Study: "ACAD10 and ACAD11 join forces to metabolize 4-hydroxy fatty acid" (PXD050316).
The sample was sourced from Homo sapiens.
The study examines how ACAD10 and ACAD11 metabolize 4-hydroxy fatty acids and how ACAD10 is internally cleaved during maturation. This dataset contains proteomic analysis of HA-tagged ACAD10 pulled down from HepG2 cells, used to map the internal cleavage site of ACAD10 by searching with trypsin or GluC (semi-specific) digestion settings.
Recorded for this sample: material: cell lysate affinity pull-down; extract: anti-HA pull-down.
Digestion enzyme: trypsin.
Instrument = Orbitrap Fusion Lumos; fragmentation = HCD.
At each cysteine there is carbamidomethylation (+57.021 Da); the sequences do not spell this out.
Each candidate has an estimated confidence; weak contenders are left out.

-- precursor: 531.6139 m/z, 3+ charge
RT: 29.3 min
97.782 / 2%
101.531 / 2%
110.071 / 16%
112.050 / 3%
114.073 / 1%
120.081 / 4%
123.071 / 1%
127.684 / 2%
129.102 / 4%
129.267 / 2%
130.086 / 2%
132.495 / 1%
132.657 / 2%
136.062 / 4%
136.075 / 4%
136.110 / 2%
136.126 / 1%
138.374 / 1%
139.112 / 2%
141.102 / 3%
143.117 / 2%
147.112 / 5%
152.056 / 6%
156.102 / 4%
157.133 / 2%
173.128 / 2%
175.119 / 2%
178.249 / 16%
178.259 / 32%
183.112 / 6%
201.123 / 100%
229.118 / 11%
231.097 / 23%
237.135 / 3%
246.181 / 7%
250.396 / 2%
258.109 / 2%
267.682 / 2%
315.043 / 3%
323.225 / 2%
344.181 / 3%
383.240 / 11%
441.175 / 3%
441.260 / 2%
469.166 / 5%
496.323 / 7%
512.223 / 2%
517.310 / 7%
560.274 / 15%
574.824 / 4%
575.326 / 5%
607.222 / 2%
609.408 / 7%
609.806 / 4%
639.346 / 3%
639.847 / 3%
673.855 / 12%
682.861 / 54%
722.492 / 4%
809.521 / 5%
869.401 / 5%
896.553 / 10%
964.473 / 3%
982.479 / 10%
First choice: DLSEDHSSLLLHVK
Chance of being right: 99%
Precursor mass error: -0.4 ppm
Bond coverage: 12 of 13
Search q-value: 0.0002
Species: Homo sapiens
Residues whose order the peaks leave open: D1-L2
Interpreted peaks: 201.123 [a2], 682.861 [y12²⁺], 110.071 [immonium H], 673.855 [y12-H2O²⁺], 229.118 [b2], 383.240 [y3], 896.553 [y8], 517.310 [y9²⁺], 609.408 [y5], 246.181 [y2], 496.323 [y4], 575.326 [y10²⁺ iso1], 147.112 [y1], 809.521 [y7], 469.166 [internal SEDH], 129.102 [y1-H2O], 574.824 [y10²⁺], 722.492 [y6], 639.847 [y11²⁺ iso1], 237.135 [internal HV], 639.346 [y11²⁺], 130.086 [y1-NH3]